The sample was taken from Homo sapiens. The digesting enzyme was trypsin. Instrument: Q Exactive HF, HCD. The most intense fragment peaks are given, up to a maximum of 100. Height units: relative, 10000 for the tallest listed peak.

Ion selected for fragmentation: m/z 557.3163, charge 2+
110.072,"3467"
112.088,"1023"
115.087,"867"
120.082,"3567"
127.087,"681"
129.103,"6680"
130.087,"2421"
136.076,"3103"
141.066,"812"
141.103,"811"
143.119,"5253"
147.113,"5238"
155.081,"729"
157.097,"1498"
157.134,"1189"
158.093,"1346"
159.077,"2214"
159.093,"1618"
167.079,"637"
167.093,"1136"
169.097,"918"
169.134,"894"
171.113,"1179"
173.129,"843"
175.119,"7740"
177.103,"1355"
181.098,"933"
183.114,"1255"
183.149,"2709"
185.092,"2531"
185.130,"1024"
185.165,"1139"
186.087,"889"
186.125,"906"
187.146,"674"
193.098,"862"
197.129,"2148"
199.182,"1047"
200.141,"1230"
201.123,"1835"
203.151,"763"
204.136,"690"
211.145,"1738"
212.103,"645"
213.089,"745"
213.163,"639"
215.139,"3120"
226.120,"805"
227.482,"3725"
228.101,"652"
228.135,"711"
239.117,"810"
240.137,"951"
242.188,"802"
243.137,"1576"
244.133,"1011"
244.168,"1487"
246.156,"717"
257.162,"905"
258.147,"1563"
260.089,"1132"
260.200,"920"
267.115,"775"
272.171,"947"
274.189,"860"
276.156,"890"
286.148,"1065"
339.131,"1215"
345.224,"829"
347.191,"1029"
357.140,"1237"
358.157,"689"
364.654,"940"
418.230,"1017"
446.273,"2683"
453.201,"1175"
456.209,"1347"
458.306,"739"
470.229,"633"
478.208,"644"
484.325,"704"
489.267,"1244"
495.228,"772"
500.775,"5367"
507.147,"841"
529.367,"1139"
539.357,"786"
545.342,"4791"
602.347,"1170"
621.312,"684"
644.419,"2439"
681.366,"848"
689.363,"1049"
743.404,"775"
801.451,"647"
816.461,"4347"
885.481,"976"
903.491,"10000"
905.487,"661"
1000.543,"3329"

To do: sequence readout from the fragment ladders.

From precursor m/z 557.3163 and charge 2+, the neutral mass comes to 1112.618 Da.

Series: y; read from: C-terminus; start: water plus a proton (19.018):
y1 175.119: +156.101 = R
y2 274.189: +99.070 = V
y3 345.224: +71.035 = A
y4 446.273: +101.049 = T
y5 545.342: +99.069 = V
y7 816.461: +271.119 = a gap that could be D + R
y8 903.491: +87.030 = S
y9 1000.543: +97.052 = P
Gap between the last y ion and the whole peptide (MH+): 113.08 = L/I

b-ion ladder, read starting at the N-terminus, from a single proton (1.007):
b2 211.145: +210.138 = a gap that could be L/I + P
b4 470.229: +259.084 = a gap that could be C(+57.02) + V, or M + Q

Across the two ladders, b 470.229 to the complement of y 816.461: 172.06 = D(+57.02)
Across the two ladders, b 470.229 to the complement of y 545.342: 99.06 = V

The spectrum matches LPSD(cam)VVTAVR, whose calculated mass is 1112.619 Da. The steps do not tell L from I, so the letters chosen there are not shown by the ladders.

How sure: very likely, 90%
Fragment annotation: 175.119 is y1 +R, 274.189 is y2 +V, 345.224 is y3 +A, 446.273 is y4 +T, 545.342 is y5 +V, 816.461 is y7 +D(cam)V, 903.491 is y8 +S, 1000.543 is y9 +P, 500.775 is y9(2+), 211.145 is b2 +LP, 470.229 is b4 +SD(cam), 158.093 is y1-NH3, 257.162 is y2-NH3, 885.481 is y8-H2O, 183.149 is a2, 339.131 is internal-PSD(cam)-H2O, 357.140 is internal-PSD(cam), 456.209 is internal-PSD(cam)V, 112.088 is immonium R-NH3